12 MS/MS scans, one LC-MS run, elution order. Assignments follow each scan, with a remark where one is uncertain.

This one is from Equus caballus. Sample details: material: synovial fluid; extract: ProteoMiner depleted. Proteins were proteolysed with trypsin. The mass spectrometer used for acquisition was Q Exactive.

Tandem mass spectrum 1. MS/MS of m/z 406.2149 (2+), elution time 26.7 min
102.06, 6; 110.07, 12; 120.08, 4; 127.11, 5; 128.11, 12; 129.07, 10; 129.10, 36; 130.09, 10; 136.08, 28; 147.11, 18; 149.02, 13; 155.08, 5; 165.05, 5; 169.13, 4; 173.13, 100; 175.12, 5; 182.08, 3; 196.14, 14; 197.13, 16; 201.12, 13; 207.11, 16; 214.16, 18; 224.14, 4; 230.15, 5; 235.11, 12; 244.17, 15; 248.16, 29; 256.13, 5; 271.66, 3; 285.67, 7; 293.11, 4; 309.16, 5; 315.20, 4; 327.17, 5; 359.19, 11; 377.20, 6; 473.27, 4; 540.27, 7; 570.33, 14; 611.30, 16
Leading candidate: SLAYETK
Match probability: 0.99
Competing matches: n/a
Modifications: none | Molecular formula: C36H58N8O13 | Backbone bonds with an ion: 5 of 6 | Specificity: one end was not made by the enzyme
Fragment matches:
102.06  Imm-E
129.10  y1-H2O
130.09  y1-NH3
136.08  Imm-Y
147.11  y1
173.13  a2
201.12  b2
207.11  AY-CO internal
230.15  y2-H2O
235.11  AY internal
244.17  a3
248.16  y2
293.11  YE internal
359.19  y3-H2O
377.20  y3
540.27  y4
611.30  y5

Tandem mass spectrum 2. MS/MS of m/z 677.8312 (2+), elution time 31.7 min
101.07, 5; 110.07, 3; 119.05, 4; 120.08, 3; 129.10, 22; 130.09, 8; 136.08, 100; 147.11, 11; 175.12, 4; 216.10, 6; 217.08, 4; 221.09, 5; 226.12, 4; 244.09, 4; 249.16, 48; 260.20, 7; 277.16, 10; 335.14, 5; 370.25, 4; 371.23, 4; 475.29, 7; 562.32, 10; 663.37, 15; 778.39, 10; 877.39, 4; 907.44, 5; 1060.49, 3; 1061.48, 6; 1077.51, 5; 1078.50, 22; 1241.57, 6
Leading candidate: IYGNQ(+0.98)DTSSQLK
Match probability: 0.95
Competing matches: n/a
Modifications: deamidation on Q5 | Molecular formula: C57H91N15O23 | Backbone bonds with an ion: 9 of 11
Fragment matches:
101.07  Imm-Q
129.10  y1-H2O
130.09  y1-NH3
136.08  Imm-Y
147.11  y1
216.10  SQ internal
217.08  DT internal
221.09  YG internal
244.09  NQ(+0.98) internal
249.16  a2
260.20  y2
277.16  b2
335.14  YGN internal
370.25  y3-H2O
371.23  y3-NH3
475.29  y4
562.32  y5
663.37  y6
778.39  y7
907.44  y8
1060.49  y10-H2O
1061.48  y10-NH3
1078.50  y10
1241.57  y11

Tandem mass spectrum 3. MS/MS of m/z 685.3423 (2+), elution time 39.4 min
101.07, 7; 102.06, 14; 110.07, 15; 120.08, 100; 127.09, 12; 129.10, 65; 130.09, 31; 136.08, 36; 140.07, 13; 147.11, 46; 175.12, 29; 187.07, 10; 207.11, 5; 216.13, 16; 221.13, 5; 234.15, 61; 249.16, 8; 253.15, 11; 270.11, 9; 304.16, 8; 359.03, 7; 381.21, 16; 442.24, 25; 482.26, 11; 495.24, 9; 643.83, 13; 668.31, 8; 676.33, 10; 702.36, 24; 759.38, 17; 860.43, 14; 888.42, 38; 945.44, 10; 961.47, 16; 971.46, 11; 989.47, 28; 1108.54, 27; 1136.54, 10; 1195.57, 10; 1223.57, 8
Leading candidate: RVE(+57.02)PYGETFSK
Match probability: 0.35
Competing matches: (+57.02)-RVEPYGETFSK (confidence 0.30); anything else (confidence 0.35)
Localization is not certain.
Fragment matches, assuming the first:
102.06  Imm-E
120.08  Imm-F
129.10  y1-H2O
130.09  y1-NH3
136.08  Imm-Y
147.11  y1
187.07  GE internal
216.13  y2-H2O
234.15  y2
381.21  y3
442.24  b3
482.26  y4
495.24  b8^2
676.33  precursor-H2O^2
702.36  b5
759.38  b6
860.43  a7
888.42  b7
961.47  a8
971.46  b8-H2O
989.47  b8
1108.54  a9
1136.54  b9
1195.57  y10-H2O
1223.57  b10

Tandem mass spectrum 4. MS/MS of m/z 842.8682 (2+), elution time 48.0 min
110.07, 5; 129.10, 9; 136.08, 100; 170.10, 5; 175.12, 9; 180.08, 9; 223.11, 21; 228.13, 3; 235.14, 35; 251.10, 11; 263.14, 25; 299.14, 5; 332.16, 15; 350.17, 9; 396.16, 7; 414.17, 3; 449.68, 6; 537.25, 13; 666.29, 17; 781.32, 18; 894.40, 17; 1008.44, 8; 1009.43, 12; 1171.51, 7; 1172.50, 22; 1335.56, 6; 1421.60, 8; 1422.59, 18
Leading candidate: VYSYYN(+0.98)LDETC(+57.02)TR
Match probability: 0.95
Competing matches: n/a
Modifications: deamidation on N6 and carbamidomethylation on C11 | Molecular formula: C73H105N17O27S | Backbone bonds with an ion: 9 of 12
Fragment matches:
136.08  Imm-Y
175.12  y1
223.11  YS-CO internal
235.14  a2
251.10  YS internal
263.14  b2
332.16  b3-H2O
350.17  b3
396.16  YSY-H2O internal
414.17  YSY internal
537.25  y4
666.29  y5
781.32  y6
894.40  y7
1009.43  y8
1172.50  y9
1335.56  y10
1422.59  y11

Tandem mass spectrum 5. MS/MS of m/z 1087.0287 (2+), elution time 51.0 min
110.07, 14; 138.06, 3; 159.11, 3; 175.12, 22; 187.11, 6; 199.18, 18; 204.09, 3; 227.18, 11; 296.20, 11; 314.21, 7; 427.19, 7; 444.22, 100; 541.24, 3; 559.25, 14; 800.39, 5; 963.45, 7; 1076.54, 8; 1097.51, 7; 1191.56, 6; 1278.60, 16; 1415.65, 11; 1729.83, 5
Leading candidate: LISVDTEHSDIYLQN(+0.98)GPDR
Match probability: 0.99
Competing matches: n/a
Modifications: deamidation on N15 | Molecular formula: C93H145N25O35 | Backbone bonds with an ion: 11 of 18
Fragment matches:
110.07  Imm-H
159.11  SV-CO internal
175.12  y1
187.11  SV internal
199.18  a2
227.18  b2
296.20  b3-H2O
314.21  b3
427.19  y4-NH3
444.22  y4
541.24  y5-H2O
559.25  y5
800.39  y7
963.45  y8
1076.54  y9
1097.51  b10
1191.56  y10
1278.60  y11
1415.65  y12
1729.83  b15

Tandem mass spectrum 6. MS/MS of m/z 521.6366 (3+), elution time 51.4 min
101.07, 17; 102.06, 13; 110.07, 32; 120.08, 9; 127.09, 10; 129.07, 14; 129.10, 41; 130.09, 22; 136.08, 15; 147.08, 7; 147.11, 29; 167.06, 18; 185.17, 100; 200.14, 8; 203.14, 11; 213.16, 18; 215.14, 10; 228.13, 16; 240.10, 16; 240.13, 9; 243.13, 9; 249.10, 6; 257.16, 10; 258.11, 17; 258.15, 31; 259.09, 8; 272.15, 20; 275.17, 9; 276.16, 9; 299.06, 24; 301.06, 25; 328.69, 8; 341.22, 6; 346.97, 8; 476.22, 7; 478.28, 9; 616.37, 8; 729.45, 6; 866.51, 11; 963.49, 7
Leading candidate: VIEQVQHIN(+0.98)LLQK
Match probability: 0.90
Competing matches: n/a
Modifications: deamidation on N9 | Molecular formula: C70H119N19O21 | Backbone bonds with an ion: 6 of 12
Fragment matches:
101.07  Imm-Q
102.06  Imm-E
110.07  Imm-H
129.10  y1-H2O
130.09  y1-NH3
147.11  y1
185.17  a2
200.14  QV-CO internal
213.16  b2
215.14  IE-CO internal
228.13  QV internal
240.10  EQ-H2O internal
243.13  IE internal
257.16  y2-H2O
258.11  EQ internal
258.15  y2-NH3
275.17  y2
478.28  VQHI internal
616.37  y5
729.45  y6
866.51  y7

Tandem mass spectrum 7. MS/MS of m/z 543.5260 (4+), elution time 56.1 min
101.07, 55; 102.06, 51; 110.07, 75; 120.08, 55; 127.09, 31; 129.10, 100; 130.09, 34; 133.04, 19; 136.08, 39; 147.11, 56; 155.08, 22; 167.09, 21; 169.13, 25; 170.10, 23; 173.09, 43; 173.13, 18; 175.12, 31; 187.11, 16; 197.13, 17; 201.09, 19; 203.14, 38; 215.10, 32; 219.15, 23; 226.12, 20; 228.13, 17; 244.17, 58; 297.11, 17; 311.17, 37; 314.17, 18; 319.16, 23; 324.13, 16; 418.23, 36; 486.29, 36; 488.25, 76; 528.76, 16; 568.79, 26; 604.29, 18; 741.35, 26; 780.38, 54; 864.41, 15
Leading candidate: no reliable match

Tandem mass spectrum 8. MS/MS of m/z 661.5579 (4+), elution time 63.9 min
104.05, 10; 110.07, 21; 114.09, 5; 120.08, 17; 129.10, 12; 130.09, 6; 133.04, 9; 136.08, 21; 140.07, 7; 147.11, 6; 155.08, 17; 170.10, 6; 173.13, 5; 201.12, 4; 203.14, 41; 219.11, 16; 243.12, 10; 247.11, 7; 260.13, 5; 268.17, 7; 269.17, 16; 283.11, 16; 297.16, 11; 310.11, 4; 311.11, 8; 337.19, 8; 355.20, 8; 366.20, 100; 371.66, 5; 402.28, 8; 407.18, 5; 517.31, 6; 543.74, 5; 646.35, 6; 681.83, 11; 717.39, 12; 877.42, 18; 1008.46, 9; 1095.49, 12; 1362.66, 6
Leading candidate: M(+15.99)YSVN(+0.98)GHAFGSLPGLSMC(+57.02)AEDRVK
Match probability: 0.90
Competing matches: n/a
Modifications: oxidation on M1, deamidation on N5 and carbamidomethylation on C18 | Molecular formula: C112H175N31O37S3 | Backbone bonds with an ion: 10 of 23
Fragment matches:
104.05  Imm-M
110.07  Imm-H
120.08  Imm-F
129.10  y1-H2O
130.09  y1-NH3
133.04  Imm-C(cam)
136.08  Imm-Y
147.11  y1
247.11  b2-CH4SO
268.17  LPG internal
283.11  a2
310.11  N(+0.98)GH internal
311.11  b2
355.20  GSLP internal
402.28  y3
517.31  y4
646.35  y5
681.83  y12^2
717.39  y6
877.42  y7
1008.46  y8
1095.49  y9
1362.66  y12

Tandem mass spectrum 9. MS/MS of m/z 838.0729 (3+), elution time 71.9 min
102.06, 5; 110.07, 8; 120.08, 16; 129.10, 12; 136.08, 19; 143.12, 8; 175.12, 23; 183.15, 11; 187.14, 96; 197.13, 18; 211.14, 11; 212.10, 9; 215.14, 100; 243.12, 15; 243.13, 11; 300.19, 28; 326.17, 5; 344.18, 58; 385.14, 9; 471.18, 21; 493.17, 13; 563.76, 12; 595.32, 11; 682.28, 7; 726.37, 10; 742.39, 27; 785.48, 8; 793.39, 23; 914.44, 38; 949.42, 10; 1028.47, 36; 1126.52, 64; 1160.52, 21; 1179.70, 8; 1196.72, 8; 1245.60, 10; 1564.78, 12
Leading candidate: TLEIPGNSDPNIIPDGDFSSFVR plus a sodium ion in place of a proton (+21.982 Da), site not determined
Match probability: 0.40
Competing matches: anything else (confidence 0.60)
Fragment matches:
102.06  Imm-E
120.08  Imm-F
175.12  y1
183.15  IP-CO internal
187.14  a2
197.13  b2-H2O
211.14  IP internal
212.10  PN internal
215.14  b2
243.13  LE internal
326.17  b3-H2O
344.18  b3
385.14  PDGD internal
493.17  PGNSD(+21.98) internal
563.76  y10^2
595.32  y5
742.39  y6
914.44  y8
949.42  b9
1028.47  y19^2
1126.52  y10
1160.52  b11

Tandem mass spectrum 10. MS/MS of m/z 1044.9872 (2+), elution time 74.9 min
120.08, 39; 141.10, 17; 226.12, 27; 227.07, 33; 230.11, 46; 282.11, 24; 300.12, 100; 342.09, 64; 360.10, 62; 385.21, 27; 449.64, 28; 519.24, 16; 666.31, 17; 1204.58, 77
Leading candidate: EDDLPSDLPALAADFAE(+57.02)DK
Match probability: 0.20
Competing matches: EDDLPSDLPALAADFAED(+57.02)K (confidence 0.15); anything else (confidence 0.65)
Localization is not certain.
Fragment matches, assuming the first:
120.08  Imm-F
227.07  b2-H2O
282.11  PSD-H2O internal
300.12  PSD internal
342.09  b3-H2O
360.10  b3
519.24  y4
666.31  y5
1204.58  y11

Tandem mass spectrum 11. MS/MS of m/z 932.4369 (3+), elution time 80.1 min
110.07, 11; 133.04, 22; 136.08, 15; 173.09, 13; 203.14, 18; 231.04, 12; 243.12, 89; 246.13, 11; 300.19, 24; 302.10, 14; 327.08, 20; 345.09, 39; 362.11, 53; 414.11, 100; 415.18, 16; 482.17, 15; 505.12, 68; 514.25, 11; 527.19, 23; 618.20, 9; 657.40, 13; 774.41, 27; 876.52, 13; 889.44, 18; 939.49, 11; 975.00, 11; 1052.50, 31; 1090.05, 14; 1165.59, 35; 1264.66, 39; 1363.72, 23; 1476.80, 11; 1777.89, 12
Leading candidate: C(+39.99)SNC(+57.02)LETAVDGELVVLYDVNREEK
Match probability: 0.75
Competing matches: anything else (confidence 0.25)
Fragment matches:
133.04  Imm-C(cam)
136.08  Imm-Y
173.09  TA internal
231.04  b2
302.10  DGE internal
327.08  b3-H2O
345.09  b3
362.11  SNC(+57.02) internal
415.18  DGEL internal
505.12  b4
618.20  b5
774.41  y6
889.44  y7
1052.50  y8
1165.59  y9
1264.66  y10
1363.72  y11
1476.80  y12
1777.89  y15

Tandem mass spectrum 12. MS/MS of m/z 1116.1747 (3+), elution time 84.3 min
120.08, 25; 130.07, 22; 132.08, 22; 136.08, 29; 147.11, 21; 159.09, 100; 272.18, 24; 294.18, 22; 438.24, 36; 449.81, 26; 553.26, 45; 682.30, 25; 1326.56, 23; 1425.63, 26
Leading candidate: YADQDQNSIC(+57.02)NSLLWLVENC(+57.02)QLEN(+0.98)GSFK
Match probability: 0.90
Competing matches: n/a
Modifications: carbamidomethylation on C10, carbamidomethylation on C20 and deamidation on N24 | Molecular formula: C143H216N38O51S2 | Backbone bonds with an ion: 7 of 27
Fragment matches:
120.08  Imm-F
136.08  Imm-Y
147.11  y1
159.09  Imm-W
294.18  y2
438.24  y4
553.26  y5
682.30  y6
1326.56  y11
1425.63  y12